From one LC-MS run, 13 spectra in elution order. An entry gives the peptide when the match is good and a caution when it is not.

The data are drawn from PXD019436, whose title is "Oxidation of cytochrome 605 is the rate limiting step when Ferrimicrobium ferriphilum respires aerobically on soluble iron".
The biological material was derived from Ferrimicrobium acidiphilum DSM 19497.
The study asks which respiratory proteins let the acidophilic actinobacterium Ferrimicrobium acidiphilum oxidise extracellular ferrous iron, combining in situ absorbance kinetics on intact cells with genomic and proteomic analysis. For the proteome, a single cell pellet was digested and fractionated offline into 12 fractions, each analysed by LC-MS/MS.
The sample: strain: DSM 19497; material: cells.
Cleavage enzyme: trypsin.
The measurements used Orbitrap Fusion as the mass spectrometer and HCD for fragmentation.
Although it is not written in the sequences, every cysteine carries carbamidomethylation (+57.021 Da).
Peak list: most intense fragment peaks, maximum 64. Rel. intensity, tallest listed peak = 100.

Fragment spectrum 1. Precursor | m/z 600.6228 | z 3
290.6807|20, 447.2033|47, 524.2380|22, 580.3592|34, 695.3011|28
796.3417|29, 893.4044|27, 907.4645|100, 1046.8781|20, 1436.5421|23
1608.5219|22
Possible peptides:
- LVRPNPDDPTGNAMM(ox)R [55%]
- LVRPNPDDPTGNAM(ox)MR [30%]
The peaks do not settle the modification site.
From protein: Isoleucine--tRNA ligase (ileS, A0A0D8FWJ5) | Position in protein: 526-541 | Neutral mass: 1798.847 Da
Interpreted peaks, assuming the first:
290.6807|20 <b5 2+>, 447.2033|47 <y8 2+>, 524.2380|22 <y4>, 580.3592|34 <b5>, 695.3011|28 <y6>
796.3417|29 <y7>, 893.4044|27 <y8>, 907.4645|100 <b8>, 1046.8781|20 <unknown>, 1436.5421|23 <unknown>
1608.5219|22 <unknown>

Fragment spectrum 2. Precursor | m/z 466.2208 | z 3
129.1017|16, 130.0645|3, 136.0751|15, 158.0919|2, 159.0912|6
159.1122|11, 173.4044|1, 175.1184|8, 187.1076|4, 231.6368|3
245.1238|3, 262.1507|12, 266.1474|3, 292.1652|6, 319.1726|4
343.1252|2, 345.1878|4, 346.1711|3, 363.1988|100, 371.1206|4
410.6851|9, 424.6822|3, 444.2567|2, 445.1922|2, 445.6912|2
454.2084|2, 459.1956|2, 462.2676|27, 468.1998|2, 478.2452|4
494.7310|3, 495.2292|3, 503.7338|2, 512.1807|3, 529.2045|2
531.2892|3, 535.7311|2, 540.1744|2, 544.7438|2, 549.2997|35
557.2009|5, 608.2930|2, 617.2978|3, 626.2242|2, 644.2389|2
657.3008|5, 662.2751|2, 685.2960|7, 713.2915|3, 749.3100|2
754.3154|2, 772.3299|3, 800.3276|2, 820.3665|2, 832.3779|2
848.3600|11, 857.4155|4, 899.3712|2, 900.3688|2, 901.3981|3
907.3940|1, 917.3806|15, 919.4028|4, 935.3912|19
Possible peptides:
- YKWSN(-nh3)GESVTSR [70%]
- other [30%]
Neutral mass: 1395.641 Da
Interpreted peaks:
129.1017|16 <unknown>, 130.0645|3 <unknown>, 136.0751|15 <imm(Y)>, 158.0919|2 <y1-NH3>, 159.0912|6 <imm(W)>
159.1122|11 <int SV-CO>, 173.4044|1 <unknown>, 175.1184|8 <y1>, 187.1076|4 <int SV>, 231.6368|3 <y4 2+>
245.1238|3 <y2-NH3>, 262.1507|12 <y2>, 266.1474|3 <y5-H2O 2+>, 292.1652|6 <b2>, 319.1726|4 <unknown>
343.1252|2 <unknown>, 345.1878|4 <y3-H2O>, 346.1711|3 <y3-NH3>, 363.1988|100 <y3>, 371.1206|4 <int SN(-nh3)GE>
410.6851|9 <unknown>, 424.6822|3 <b7 2+>, 444.2567|2 <y4-H2O>, 445.1922|2 <unknown>, 445.6912|2 <unknown>
454.2084|2 <unknown>, 459.1956|2 <b8-H2O 2+>, 462.2676|27 <y4>, 468.1998|2 <b8 2+>, 478.2452|4 <b3>
494.7310|3 <unknown>, 495.2292|3 <unknown>, 503.7338|2 <unknown>, 512.1807|3 <unknown>, 529.2045|2 <unknown>
531.2892|3 <y5-H2O>, 535.7311|2 <unknown>, 540.1744|2 <unknown>, 544.7438|2 <unknown>, 549.2997|35 <y5>
557.2009|5 <unknown>, 608.2930|2 <y11-H2O 2+>, 617.2978|3 <y11 2+>, 626.2242|2 <unknown>, 644.2389|2 <unknown>
657.3008|5 <unknown>, 662.2751|2 <unknown>, 685.2960|7 <unknown>, 713.2915|3 <unknown>, 749.3100|2 <unknown>
754.3154|2 <unknown>, 772.3299|3 <unknown>, 800.3276|2 <unknown>, 820.3665|2 <a7>, 832.3779|2 <y8>
848.3600|11 <b7>, 857.4155|4 <unknown>, 899.3712|2 <unknown>, 900.3688|2 <unknown>, 901.3981|3 <y9-H2O>
907.3940|1 <a8>, 917.3806|15 <b8-H2O>, 919.4028|4 <y9>, 935.3912|19 <b8>

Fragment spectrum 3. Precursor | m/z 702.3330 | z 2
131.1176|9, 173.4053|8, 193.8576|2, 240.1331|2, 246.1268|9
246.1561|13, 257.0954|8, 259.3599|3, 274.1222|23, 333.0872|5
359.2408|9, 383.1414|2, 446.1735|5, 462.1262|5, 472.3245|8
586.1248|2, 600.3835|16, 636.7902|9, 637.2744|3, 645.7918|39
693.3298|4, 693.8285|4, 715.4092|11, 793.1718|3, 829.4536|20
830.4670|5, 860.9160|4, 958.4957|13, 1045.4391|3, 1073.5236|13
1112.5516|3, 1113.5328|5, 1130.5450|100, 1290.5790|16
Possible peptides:
- ICGDENDGALIAR [99%]
PTMs: only the fixed ones | Formula: C56H94N18O22S | Calculated monoisotopic mass: 1402.6511 Da | From protein: Pyrroline-5-carboxylate reductase (proC, A0A0D8FWI9) | Position in protein: 124-136 | Neutral mass: 1402.651 Da
Interpreted peaks:
131.1176|9 <unknown>, 173.4053|8 <unknown>, 193.8576|2 <unknown>, 240.1331|2 <unknown>, 246.1268|9 <a2>
246.1561|13 <y2>, 257.0954|8 <unknown>, 259.3599|3 <unknown>, 274.1222|23 <b2>, 333.0872|5 <int CGD>
359.2408|9 <y3>, 383.1414|2 <unknown>, 446.1735|5 <b4>, 462.1262|5 <int CGDE>, 472.3245|8 <y4>
586.1248|2 <unknown>, 600.3835|16 <y6>, 636.7902|9 <y12-H2O 2+>, 637.2744|3 <y12-NH3 2+>, 645.7918|39 <y12 2+>
693.3298|4 <parent-H2O 2+>, 693.8285|4 <parent-H2O 2+ M+1>, 715.4092|11 <y7>, 793.1718|3 <unknown>, 829.4536|20 <y8>
830.4670|5 <unknown>, 860.9160|4 <unknown>, 958.4957|13 <y9>, 1045.4391|3 <unknown>, 1073.5236|13 <y10>
1112.5516|3 <unknown>, 1113.5328|5 <unknown>, 1130.5450|100 <y11>, 1290.5790|16 <y12>

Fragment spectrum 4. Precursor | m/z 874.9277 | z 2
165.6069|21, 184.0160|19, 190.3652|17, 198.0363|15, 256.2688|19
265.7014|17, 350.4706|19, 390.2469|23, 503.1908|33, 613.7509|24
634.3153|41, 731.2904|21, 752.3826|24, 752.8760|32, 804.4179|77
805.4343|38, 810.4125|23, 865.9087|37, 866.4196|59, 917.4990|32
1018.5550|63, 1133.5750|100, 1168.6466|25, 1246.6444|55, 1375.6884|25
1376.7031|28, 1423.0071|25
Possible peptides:
- MNQQ(deam)LDTLGIEDSKR [85%]
- MNQ(deam)QLDTLGIEDSKR [10%]
The peaks do not settle the modification site.
PTMs: deamidation on Q4 | Formula: C71H121N21O28S | Calculated monoisotopic mass: 1747.8411 Da | From protein: Polyribonucleotide nucleotidyltransferase (pnp, A0A0D8FYI0) | Position in protein: 382-396 | Neutral mass: 1747.841 Da
Interpreted peaks, assuming the first:
165.6069|21 <unknown>, 184.0160|19 <unknown>, 190.3652|17 <unknown>, 198.0363|15 <unknown>, 256.2688|19 <unknown>
265.7014|17 <unknown>, 350.4706|19 <unknown>, 390.2469|23 <y3>, 503.1908|33 <b4>, 613.7509|24 <unknown>
634.3153|41 <y5>, 731.2904|21 <b6>, 752.3826|24 <y13 2+>, 752.8760|32 <unknown>, 804.4179|77 <y7>
805.4343|38 <unknown>, 810.4125|23 <unknown>, 865.9087|37 <parent-H2O 2+>, 866.4196|59 <parent-NH3 2+>, 917.4990|32 <y8>
1018.5550|63 <y9>, 1133.5750|100 <y10>, 1168.6466|25 <unknown>, 1246.6444|55 <y11>, 1375.6884|25 <y12>
1376.7031|28 <y12 M+1>, 1423.0071|25 <unknown>

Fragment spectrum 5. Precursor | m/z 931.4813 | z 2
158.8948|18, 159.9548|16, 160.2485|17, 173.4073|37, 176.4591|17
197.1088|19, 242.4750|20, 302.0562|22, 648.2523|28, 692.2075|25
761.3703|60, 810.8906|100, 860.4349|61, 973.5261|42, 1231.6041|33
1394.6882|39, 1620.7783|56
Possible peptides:
- LKPEYEEIVTGEAEVR [90%]
PTMs: none | Formula: C82H132N20O29 | Calculated monoisotopic mass: 1860.9469 Da | From protein: Translation initiation factor IF-2 (infB, A0A0D8FYI4) | Position in protein: 817-832 | Neutral mass: 1860.948 Da
Interpreted peaks:
158.8948|18 <unknown>, 159.9548|16 <unknown>, 160.2485|17 <unknown>, 173.4073|37 <unknown>, 176.4591|17 <unknown>
197.1088|19 <unknown>, 242.4750|20 <unknown>, 302.0562|22 <unknown>, 648.2523|28 <int PEYEE>, 692.2075|25 <unknown>
761.3703|60 <y7>, 810.8906|100 <y14 2+>, 860.4349|61 <y8>, 973.5261|42 <y9>, 1231.6041|33 <y11>
1394.6882|39 <y12>, 1620.7783|56 <y14>

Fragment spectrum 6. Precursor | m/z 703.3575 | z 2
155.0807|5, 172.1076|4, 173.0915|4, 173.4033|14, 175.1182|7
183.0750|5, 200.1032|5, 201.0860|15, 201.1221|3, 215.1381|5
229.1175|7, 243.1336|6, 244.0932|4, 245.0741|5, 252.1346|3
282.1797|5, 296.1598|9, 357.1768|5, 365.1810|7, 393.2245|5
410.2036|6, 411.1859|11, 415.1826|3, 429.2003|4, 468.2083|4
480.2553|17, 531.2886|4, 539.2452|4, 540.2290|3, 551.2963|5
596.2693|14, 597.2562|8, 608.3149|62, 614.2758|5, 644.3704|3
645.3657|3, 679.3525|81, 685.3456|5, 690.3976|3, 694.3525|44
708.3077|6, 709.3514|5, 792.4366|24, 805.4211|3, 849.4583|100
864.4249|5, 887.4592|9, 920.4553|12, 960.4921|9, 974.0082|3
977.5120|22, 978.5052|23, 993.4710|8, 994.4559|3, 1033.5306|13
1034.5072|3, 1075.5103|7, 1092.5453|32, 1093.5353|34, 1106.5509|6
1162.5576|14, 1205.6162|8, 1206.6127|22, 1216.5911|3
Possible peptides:
- Q(deam)ALDQGLAGASAFR [75%]
- QALDQ(deam)GLAGASAFR [20%]
The peaks do not settle the modification site.
From protein: Uncharacterized protein (FEAC_05030, A0A0D8FX19) | Position in protein: 28-41 | Neutral mass: 1404.700 Da
Interpreted peaks, assuming the first:
155.0807|5 <unknown>, 172.1076|4 <unknown>, 173.0915|4 <a2>, 173.4033|14 <unknown>, 175.1182|7 <y1>
183.0750|5 <b2-H2O>, 200.1032|5 <int AGA>, 201.0860|15 <b2>, 201.1221|3 <int LD-CO>, 215.1381|5 <unknown>
229.1175|7 <int LD>, 243.1336|6 <unknown>, 244.0932|4 <int DQ>, 245.0741|5 <unknown>, 252.1346|3 <unknown>
282.1797|5 <unknown>, 296.1598|9 <b3-H2O>, 357.1768|5 <int LDQ>, 365.1810|7 <unknown>, 393.2245|5 <y3>
410.2036|6 <unknown>, 411.1859|11 <b4-H2O>, 415.1826|3 <unknown>, 429.2003|4 <b4>, 468.2083|4 <unknown>
480.2553|17 <y4>, 531.2886|4 <unknown>, 539.2452|4 <b5-H2O>, 540.2290|3 <b5-NH3>, 551.2963|5 <y5>
596.2693|14 <b6-H2O>, 597.2562|8 <b6-NH3>, 608.3149|62 <y6>, 614.2758|5 <b6>, 644.3704|3 <unknown>
645.3657|3 <unknown>, 679.3525|81 <y7>, 685.3456|5 <unknown>, 690.3976|3 <unknown>, 694.3525|44 <parent-H2O 2+>
708.3077|6 <unknown>, 709.3514|5 <b7-H2O>, 792.4366|24 <y8>, 805.4211|3 <unknown>, 849.4583|100 <y9>
864.4249|5 <unknown>, 887.4592|9 <unknown>, 920.4553|12 <unknown>, 960.4921|9 <y10-NH3>, 974.0082|3 <unknown>
977.5120|22 <y10>, 978.5052|23 <unknown>, 993.4710|8 <unknown>, 994.4559|3 <unknown>, 1033.5306|13 <unknown>
1034.5072|3 <unknown>, 1075.5103|7 <y11-NH3>, 1092.5453|32 <y11>, 1093.5353|34 <unknown>, 1106.5509|6 <unknown>
1162.5576|14 <unknown>, 1205.6162|8 <y12>, 1206.6127|22 <unknown>, 1216.5911|3 <unknown>

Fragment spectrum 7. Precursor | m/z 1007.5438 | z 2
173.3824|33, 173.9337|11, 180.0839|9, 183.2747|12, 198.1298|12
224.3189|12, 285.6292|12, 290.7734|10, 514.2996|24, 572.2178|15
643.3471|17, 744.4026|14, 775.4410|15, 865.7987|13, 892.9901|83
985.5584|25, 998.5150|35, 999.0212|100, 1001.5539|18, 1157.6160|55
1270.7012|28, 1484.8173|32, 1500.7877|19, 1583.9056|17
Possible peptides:
- SAGNTVTLIGN(deam)LTKEPELR [90%]
PTMs: deamidation on N11 | Formula: C86H148N24O31 | Calculated monoisotopic mass: 2013.0742 Da | From protein: Single-stranded DNA-binding protein (ssb, A0A0D8FW67) | Position in protein: 2-20 | Neutral mass: 2013.073 Da
Interpreted peaks:
173.3824|33 <unknown>, 173.9337|11 <unknown>, 180.0839|9 <unknown>, 183.2747|12 <unknown>, 198.1298|12 <unknown>
224.3189|12 <unknown>, 285.6292|12 <unknown>, 290.7734|10 <unknown>, 514.2996|24 <y4>, 572.2178|15 <unknown>
643.3471|17 <y5>, 744.4026|14 <unknown>, 775.4410|15 <unknown>, 865.7987|13 <unknown>, 892.9901|83 <unknown>
985.5584|25 <y8>, 998.5150|35 <unknown>, 999.0212|100 <parent-NH3 2+>, 1001.5539|18 <unknown>, 1157.6160|55 <y10>
1270.7012|28 <y11>, 1484.8173|32 <y13>, 1500.7877|19 <b15>, 1583.9056|17 <y14>

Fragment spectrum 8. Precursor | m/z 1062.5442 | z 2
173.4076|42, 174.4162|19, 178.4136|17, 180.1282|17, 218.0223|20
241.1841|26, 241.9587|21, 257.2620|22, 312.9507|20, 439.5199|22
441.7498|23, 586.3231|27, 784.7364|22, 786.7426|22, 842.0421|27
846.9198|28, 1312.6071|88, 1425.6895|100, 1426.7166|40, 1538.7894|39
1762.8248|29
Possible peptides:
- GISSQLILN(deam)GEQVEESLIHG [45%]
- GISSQLILNGEQ(deam)VEESLIHG [10%]
- other [45%]
The peaks do not settle the modification site.
Neutral mass: 2123.074 Da
Interpreted peaks, assuming the first:
173.4076|42 <unknown>, 174.4162|19 <unknown>, 178.4136|17 <unknown>, 180.1282|17 <unknown>, 218.0223|20 <unknown>
241.1841|26 <unknown>, 241.9587|21 <unknown>, 257.2620|22 <unknown>, 312.9507|20 <unknown>, 439.5199|22 <unknown>
441.7498|23 <unknown>, 586.3231|27 <b6>, 784.7364|22 <unknown>, 786.7426|22 <unknown>, 842.0421|27 <unknown>
846.9198|28 <unknown>, 1312.6071|88 <y12>, 1425.6895|100 <y13>, 1426.7166|40 <unknown>, 1538.7894|39 <y14>
1762.8248|29 <unknown>

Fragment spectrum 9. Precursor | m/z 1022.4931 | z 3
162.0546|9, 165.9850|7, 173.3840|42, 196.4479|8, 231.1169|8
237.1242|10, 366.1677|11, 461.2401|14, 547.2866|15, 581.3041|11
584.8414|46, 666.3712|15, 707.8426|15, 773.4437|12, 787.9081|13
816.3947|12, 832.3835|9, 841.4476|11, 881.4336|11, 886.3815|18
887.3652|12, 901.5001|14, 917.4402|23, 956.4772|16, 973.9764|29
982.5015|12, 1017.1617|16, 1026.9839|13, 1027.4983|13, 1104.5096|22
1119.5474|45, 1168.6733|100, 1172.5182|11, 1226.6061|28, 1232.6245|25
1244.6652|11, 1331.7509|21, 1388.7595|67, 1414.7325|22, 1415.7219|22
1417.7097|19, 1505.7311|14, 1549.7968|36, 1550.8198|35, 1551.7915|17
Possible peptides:
- LDQ(deam)GGHLTHGSPVNFSGQIYDFISYGVR [60%]
- LDQGGHLTHGSPVN(deam)FSGQIYDFISYGVR [10%]
- other [30%]
The peaks do not settle the modification site.
Neutral mass: 3064.457 Da
Interpreted peaks, assuming the first:
162.0546|9 <unknown>, 165.9850|7 <unknown>, 173.3840|42 <unknown>, 196.4479|8 <unknown>, 231.1169|8 <unknown>
237.1242|10 <unknown>, 366.1677|11 <unknown>, 461.2401|14 <unknown>, 547.2866|15 <unknown>, 581.3041|11 <y5>
584.8414|46 <unknown>, 666.3712|15 <unknown>, 707.8426|15 <b14 2+>, 773.4437|12 <unknown>, 787.9081|13 <unknown>
816.3947|12 <unknown>, 832.3835|9 <unknown>, 841.4476|11 <y7>, 881.4336|11 <unknown>, 886.3815|18 <unknown>
887.3652|12 <unknown>, 901.5001|14 <unknown>, 917.4402|23 <b18 2+>, 956.4772|16 <y8>, 973.9764|29 <b19 2+>
982.5015|12 <unknown>, 1017.1617|16 <unknown>, 1026.9839|13 <unknown>, 1027.4983|13 <unknown>, 1104.5096|22 <b11>
1119.5474|45 <y9>, 1168.6733|100 <unknown>, 1172.5182|11 <unknown>, 1226.6061|28 <unknown>, 1232.6245|25 <y10>
1244.6652|11 <unknown>, 1331.7509|21 <unknown>, 1388.7595|67 <unknown>, 1414.7325|22 <unknown>, 1415.7219|22 <unknown>
1417.7097|19 <y12>, 1505.7311|14 <unknown>, 1549.7968|36 <unknown>, 1550.8198|35 <unknown>, 1551.7915|17 <unknown>

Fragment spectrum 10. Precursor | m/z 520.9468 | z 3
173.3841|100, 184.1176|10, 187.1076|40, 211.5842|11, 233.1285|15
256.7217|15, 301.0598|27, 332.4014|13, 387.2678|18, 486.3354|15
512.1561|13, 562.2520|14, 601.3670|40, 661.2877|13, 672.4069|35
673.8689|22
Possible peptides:
- DVPYTEALADVLVR [90%]
PTMs: none | Formula: C70H113N17O23 | Calculated monoisotopic mass: 1559.8195 Da | From protein: 2,3-bisphosphoglycerate-dependent phosphoglycerate mutase (gpmA, A0A0D8FVC7) | Position in protein: 145-158 | Neutral mass: 1559.819 Da
Interpreted peaks:
173.3841|100 <unknown>, 184.1176|10 <unknown>, 187.1076|40 <a2>, 211.5842|11 <unknown>, 233.1285|15 <unknown>
256.7217|15 <unknown>, 301.0598|27 <unknown>, 332.4014|13 <unknown>, 387.2678|18 <y3>, 486.3354|15 <y4>
512.1561|13 <unknown>, 562.2520|14 <int PYTEA>, 601.3670|40 <y5>, 661.2877|13 <unknown>, 672.4069|35 <y6>
673.8689|22 <y12 2+>

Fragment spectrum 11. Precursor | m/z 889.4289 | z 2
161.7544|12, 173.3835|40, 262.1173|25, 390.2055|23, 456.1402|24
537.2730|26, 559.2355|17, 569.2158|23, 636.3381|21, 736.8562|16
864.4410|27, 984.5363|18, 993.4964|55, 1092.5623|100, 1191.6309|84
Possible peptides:
- EDDGGLVVEN(deam)LVFGGEK [85%]
- other [15%]
PTMs: deamidation on N10 | Formula: C77H120N18O30 | Calculated monoisotopic mass: 1776.8418 Da | From protein: Electron transfer flavoprotein subunit alpha (etfA, A0A0D8FSW0) | Position in protein: 121-137 | Neutral mass: 1776.843 Da
Interpreted peaks:
161.7544|12 <unknown>, 173.3835|40 <unknown>, 262.1173|25 <int FGG>, 390.2055|23 <y4>, 456.1402|24 <b5-H2O>
537.2730|26 <y5>, 559.2355|17 <unknown>, 569.2158|23 <b6-H2O>, 636.3381|21 <y6>, 736.8562|16 <unknown>
864.4410|27 <y8>, 984.5363|18 <unknown>, 993.4964|55 <y9>, 1092.5623|100 <y10>, 1191.6309|84 <y11>

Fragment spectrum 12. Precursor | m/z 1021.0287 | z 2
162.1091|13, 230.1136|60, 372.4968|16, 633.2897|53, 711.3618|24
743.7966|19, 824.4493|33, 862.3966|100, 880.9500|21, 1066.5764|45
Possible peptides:
- ISPQVAEVLEIPVGSYEPN [60%]
- other [40%]
Neutral mass: 2040.043 Da
Interpreted peaks:
162.1091|13 <unknown>, 230.1136|60 <y2>, 372.4968|16 <unknown>, 633.2897|53 <int PVGSYE>, 711.3618|24 <unknown>
743.7966|19 <unknown>, 824.4493|33 <b8>, 862.3966|100 <y8>, 880.9500|21 <unknown>, 1066.5764|45 <b10>

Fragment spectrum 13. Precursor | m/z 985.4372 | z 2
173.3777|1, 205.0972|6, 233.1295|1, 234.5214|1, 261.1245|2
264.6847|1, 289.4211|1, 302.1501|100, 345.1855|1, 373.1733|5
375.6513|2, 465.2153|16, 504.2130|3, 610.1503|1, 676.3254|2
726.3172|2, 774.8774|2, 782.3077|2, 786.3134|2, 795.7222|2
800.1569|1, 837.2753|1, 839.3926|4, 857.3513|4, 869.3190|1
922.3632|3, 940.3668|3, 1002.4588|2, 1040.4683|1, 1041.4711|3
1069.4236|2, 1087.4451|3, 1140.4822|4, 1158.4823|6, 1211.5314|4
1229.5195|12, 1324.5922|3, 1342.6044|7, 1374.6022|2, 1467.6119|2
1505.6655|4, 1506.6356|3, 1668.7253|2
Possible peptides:
- SDVAMYDSAFAALYYPW [99%]
PTMs: none | Formula: C94H124N18O27S | Calculated monoisotopic mass: 1968.8604 Da | From protein: Phage tail sheath protein (FEAC_28460, A0A0D8FR14) | Position in protein: 304-320 | Neutral mass: 1968.860 Da
Interpreted peaks:
173.3777|1 <unknown>, 205.0972|6 <y1>, 233.1295|1 <int YP-CO>, 234.5214|1 <unknown>, 261.1245|2 <int YP>
264.6847|1 <unknown>, 289.4211|1 <unknown>, 302.1501|100 <y2>, 345.1855|1 <unknown>, 373.1733|5 <b4>
375.6513|2 <unknown>, 465.2153|16 <y3>, 504.2130|3 <b5>, 610.1503|1 <unknown>, 676.3254|2 <unknown>
726.3172|2 <unknown>, 774.8774|2 <unknown>, 782.3077|2 <b7>, 786.3134|2 <unknown>, 795.7222|2 <unknown>
800.1569|1 <unknown>, 837.2753|1 <unknown>, 839.3926|4 <unknown>, 857.3513|4 <unknown>, 869.3190|1 <unknown>
922.3632|3 <b9-H2O>, 940.3668|3 <b9>, 1002.4588|2 <unknown>, 1040.4683|1 <unknown>, 1041.4711|3 <unknown>
1069.4236|2 <b10-H2O>, 1087.4451|3 <b10>, 1140.4822|4 <b11-H2O>, 1158.4823|6 <b11>, 1211.5314|4 <unknown>
1229.5195|12 <b12>, 1324.5922|3 <b13-H2O>, 1342.6044|7 <b13>, 1374.6022|2 <unknown>, 1467.6119|2 <unknown>
1505.6655|4 <b14>, 1506.6356|3 <unknown>, 1668.7253|2 <b15>